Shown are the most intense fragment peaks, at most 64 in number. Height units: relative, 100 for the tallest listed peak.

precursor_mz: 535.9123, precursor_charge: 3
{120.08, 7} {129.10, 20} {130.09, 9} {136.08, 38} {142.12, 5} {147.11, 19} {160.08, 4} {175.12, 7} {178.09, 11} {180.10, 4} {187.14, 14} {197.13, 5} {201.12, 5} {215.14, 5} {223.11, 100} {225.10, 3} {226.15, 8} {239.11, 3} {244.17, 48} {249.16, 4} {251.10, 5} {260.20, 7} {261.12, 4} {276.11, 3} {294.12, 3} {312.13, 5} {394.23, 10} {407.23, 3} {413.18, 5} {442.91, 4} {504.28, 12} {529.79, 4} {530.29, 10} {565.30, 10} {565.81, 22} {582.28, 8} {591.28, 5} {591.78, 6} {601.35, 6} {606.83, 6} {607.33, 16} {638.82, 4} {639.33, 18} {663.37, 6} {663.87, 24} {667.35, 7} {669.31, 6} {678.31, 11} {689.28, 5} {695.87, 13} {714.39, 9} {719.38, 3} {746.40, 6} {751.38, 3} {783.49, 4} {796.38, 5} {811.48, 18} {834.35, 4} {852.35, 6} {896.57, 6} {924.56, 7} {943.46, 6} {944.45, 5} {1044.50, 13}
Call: SYSSHTFEYPYPK
Chance of being right: 0.99
Mods: none | Precursor mass error: +0.2 ppm | Cleavages seen: 10 of 12 | Stretches of unproven order: S1-Y2
Peak labels:
{120.08, 7} [F immonium] {129.10, 20} [y1-H2O] {130.09, 9} [y1-NH3] {136.08, 38} [Y immonium] {142.12, 5} [?] {147.11, 19} [y1] {160.08, 4} [?] {175.12, 7} [?] {178.09, 11} [?] {180.10, 4} [?] {187.14, 14} [?] {197.13, 5} [?] {201.12, 5} [?] {215.14, 5} [?] {223.11, 100} [a2] {225.10, 3} [internal SH] {226.15, 8} [y2-H2O] {239.11, 3} [internal HT] {244.17, 48} [y2] {249.16, 4} [?] {251.10, 5} [b2] {260.20, 7} [?] {261.12, 4} [internal YP] {276.11, 3} [?] {294.12, 3} [internal SSH-H2O] {312.13, 5} [internal SSH] {394.23, 10} [?] {407.23, 3} [y3] {413.18, 5} [internal SSHT] {442.91, 4} [?] {504.28, 12} [y4] {529.79, 4} [?] {530.29, 10} [?] {565.30, 10} [?] {565.81, 22} [?] {582.28, 8} [y9-H2O(2+)] {591.28, 5} [y9(2+)] {591.78, 6} [y9(2+) isotope] {601.35, 6} [?] {606.83, 6} [?] {607.33, 16} [?] {638.82, 4} [?] {639.33, 18} [?] {663.37, 6} [?] {663.87, 24} [?] {667.35, 7} [y5] {669.31, 6} [y11-H2O(2+)] {678.31, 11} [y11(2+)] {689.28, 5} [?] {695.87, 13} [?] {714.39, 9} [?] {719.38, 3} [?] {746.40, 6} [?] {751.38, 3} [?] {783.49, 4} [?] {796.38, 5} [y6] {811.48, 18} [?] {834.35, 4} [?] {852.35, 6} [?] {896.57, 6} [?] {924.56, 7} [?] {943.46, 6} [y7] {944.45, 5} [?] {1044.50, 13} [y8]

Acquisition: Species: Maribacter sp. MAR_2009_72. The sample: strain: MAR_2009_72 (DSM 29384); material: cells; medium: HaHa_100V with 0.3 g/L casamino acids; treatment: galactose; dose: 2 g/L; time: harvest at OD600 0.25. The digesting enzyme was trypsin. For these measurements the instrument was Q Exactive HF and fragmentation was done by HCD.